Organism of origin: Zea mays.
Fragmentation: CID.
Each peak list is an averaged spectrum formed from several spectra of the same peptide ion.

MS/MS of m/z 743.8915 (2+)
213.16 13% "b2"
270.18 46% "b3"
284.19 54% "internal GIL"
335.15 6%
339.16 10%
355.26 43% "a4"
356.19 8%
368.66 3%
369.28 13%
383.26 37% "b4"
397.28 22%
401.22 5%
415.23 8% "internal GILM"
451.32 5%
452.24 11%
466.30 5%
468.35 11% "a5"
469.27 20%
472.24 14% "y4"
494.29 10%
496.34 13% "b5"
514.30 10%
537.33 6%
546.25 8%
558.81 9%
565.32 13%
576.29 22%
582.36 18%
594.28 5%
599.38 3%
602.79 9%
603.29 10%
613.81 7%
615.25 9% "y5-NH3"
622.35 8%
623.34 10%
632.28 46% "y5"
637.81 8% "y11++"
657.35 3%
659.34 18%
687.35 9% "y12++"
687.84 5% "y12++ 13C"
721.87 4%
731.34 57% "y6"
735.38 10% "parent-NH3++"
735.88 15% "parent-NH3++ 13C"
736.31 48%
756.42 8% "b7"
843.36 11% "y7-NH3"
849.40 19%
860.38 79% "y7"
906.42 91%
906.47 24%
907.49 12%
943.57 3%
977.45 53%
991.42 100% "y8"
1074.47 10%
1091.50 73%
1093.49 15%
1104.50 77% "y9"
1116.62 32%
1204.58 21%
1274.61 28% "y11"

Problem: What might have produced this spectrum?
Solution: {"LVGILMEVC(+57.02)NNPK": "near certain"}

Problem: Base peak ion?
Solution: Peak m/z 991.42 -> y8: the last 8 residues (MEVCNNPK), charge 1+.

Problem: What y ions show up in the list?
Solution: y4, y5, y6, y7, y8, y9, y11 and y12.